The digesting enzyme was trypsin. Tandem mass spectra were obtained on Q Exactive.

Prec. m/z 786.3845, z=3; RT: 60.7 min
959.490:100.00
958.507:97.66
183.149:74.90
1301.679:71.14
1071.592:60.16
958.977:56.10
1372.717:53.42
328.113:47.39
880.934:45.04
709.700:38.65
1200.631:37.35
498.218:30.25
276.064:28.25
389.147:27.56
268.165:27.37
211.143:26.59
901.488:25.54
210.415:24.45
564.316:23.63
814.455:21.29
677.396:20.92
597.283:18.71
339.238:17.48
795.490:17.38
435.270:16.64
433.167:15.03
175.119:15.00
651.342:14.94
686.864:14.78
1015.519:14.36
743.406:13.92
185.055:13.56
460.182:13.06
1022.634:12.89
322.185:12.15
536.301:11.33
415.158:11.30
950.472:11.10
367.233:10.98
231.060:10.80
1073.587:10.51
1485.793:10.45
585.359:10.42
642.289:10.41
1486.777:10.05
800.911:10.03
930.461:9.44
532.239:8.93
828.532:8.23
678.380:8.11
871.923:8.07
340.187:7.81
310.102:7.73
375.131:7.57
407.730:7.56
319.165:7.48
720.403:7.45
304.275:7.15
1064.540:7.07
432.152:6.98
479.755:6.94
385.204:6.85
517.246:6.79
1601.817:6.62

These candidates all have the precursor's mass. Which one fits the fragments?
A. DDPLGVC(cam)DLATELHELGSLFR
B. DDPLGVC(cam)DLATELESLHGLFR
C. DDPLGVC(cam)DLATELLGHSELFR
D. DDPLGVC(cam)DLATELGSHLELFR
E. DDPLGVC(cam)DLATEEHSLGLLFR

The answer is D. Per candidate, the matched b and y ions number 23 for A, 23 for B, 24 for C, 28 for D and 21 for E.

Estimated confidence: 99%
Fragment matches:
958.507  y8
183.149  PL-CO internal
1301.679  y11
1071.592  y9
958.977  y17(2+)
1372.717  y12
328.113  b3
880.934  y15(2+)
709.700  y19(3+)
1200.631  y10
498.218  b5
276.064  C(cam)D internal
389.147  C(cam)DL internal
268.165  PLG internal
211.143  PL internal
901.488  y7
564.316  y4
814.455  y6
677.396  y5
597.283  b6
435.270  y3
175.119  y1
651.342  y11(2+)
686.864  y12(2+)
1015.519  y18(2+)
743.406  y13(2+)
460.182  C(cam)DLA internal
322.185  y2
536.301  y9(2+)
950.472  y17-NH3(2+)
367.233  PLGV internal
231.060  b2
1485.793  y13
642.289  PLGVC(cam)D internal
800.911  y14(2+)
930.461  y16(2+)
871.923  y15-H2O(2+)
310.102  b3-H2O
375.131  VC(cam)D internal
407.730  y6(2+)
432.152  GVC(cam)D internal
479.755  y8(2+)